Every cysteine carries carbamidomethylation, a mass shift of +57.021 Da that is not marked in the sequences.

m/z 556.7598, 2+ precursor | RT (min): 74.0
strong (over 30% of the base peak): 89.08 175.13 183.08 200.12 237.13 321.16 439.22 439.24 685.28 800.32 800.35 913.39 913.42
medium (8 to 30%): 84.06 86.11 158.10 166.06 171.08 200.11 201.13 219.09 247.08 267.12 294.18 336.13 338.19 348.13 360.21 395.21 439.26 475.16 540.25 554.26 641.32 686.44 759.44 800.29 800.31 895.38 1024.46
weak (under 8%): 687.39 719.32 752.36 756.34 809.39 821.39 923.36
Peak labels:
y2 338.19
y3 439.22
y4 554.26
y6 800.32
y7 913.42
b2 200.11
y2-NH3 321.16
y7-H2O 895.38
y8-NH3 1024.46
What it could be:
  AQIDMDTYR [99%]
Mods: none; Formula: C46H73N13O17S; Matched intensity: 28%; Bond coverage: 5 of 8; Protein match: tRNA uridine 5-carboxymethylaminomethyl modification enzyme MnmG (mnmG, P56138); Protein positions: 95-103; Taxon: Helicobacter pylori; Order taken from the database: A1-Q2, D4-M5, Y8-R9

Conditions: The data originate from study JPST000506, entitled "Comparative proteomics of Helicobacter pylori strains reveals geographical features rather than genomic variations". The sample: organism: Helicobacter pylori. Proteins were subjected to digestion with trypsin.